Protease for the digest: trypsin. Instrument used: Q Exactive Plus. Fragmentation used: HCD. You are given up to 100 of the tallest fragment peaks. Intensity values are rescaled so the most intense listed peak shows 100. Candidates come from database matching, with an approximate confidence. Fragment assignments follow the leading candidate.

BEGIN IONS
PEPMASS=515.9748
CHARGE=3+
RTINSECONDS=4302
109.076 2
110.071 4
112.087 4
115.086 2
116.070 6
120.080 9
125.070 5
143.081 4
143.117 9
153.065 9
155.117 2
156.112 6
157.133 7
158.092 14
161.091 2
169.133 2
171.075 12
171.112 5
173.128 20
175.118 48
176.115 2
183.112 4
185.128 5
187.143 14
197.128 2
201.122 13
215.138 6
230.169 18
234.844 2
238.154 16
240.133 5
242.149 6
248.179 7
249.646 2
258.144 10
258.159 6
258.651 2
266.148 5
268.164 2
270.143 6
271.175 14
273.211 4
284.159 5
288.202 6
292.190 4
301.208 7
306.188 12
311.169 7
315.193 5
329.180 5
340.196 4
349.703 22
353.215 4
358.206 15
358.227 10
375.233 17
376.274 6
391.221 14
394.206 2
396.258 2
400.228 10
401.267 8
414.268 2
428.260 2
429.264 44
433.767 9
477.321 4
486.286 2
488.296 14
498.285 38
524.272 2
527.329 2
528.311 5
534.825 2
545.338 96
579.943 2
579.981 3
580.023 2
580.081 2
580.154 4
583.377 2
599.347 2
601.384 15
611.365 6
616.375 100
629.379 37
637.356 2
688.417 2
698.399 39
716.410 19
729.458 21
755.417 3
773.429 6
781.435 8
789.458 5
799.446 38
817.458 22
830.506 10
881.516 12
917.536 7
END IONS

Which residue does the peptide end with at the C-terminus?
It is arginine (R).

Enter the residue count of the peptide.
A total of 14 residues.

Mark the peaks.
175.118 = y(1) +R, 288.202 = y(2) +L, 375.233 = y(3) +S, 545.338 = y(5) +GL, 616.375 = y(6) +A, 729.458 = y(7) +L, 830.506 = y(8) +T, 917.536 = y(9) +S, 301.208 = b(1) +(+229.16)-A, 358.227 = b(2) +G, 429.264 = b(3) +A, 629.379 = b(5) +SI, 716.410 = b(6) +S, 817.458 = b(7) +T, 158.092 = y(1)-NH3, 271.175 = y(2)-NH3, 358.206 = y(3)-NH3, 527.329 = y(5)-H2O, 528.311 = y(5)-NH3, 599.347 = y(6)-NH3, 498.285 = b(4)-H2O, 611.365 = b(5)-H2O, 698.399 = b(6)-H2O, 799.446 = b(7)-H2O, 273.211 = a(1), 401.267 = a(3), 601.384 = a(5), 688.417 = a(6), 789.458 = a(7), 143.117 = int. GL-CO, 157.133 = int. LA-CO, 171.112 = int. GL, 173.128 = int. SI-CO, 183.112 = int. SI-H2O, 185.128 = int. LA, 187.143 = int. TL-CO, 197.128 = int. TL-H2O, 201.122 = int. SI, 215.138 = int. TL, 240.133 = int. GLS-H2O, 242.149 = int. LAG, 258.144 = int. GLS, 329.180 = int. GASI, 112.087 = Imm-R-NH3, 230.169 = intact tag

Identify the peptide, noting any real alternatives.
(+229.16)-AGASISTLAGLSLR - 99%

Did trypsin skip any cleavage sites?
There are none.

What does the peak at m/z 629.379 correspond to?
Ion b(5) is the peak at m/z 629.379: the first 5 residues (AGASI), charge 1+.

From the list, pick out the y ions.
y1, y2, y3, y5, y6, y7, y8 and y9.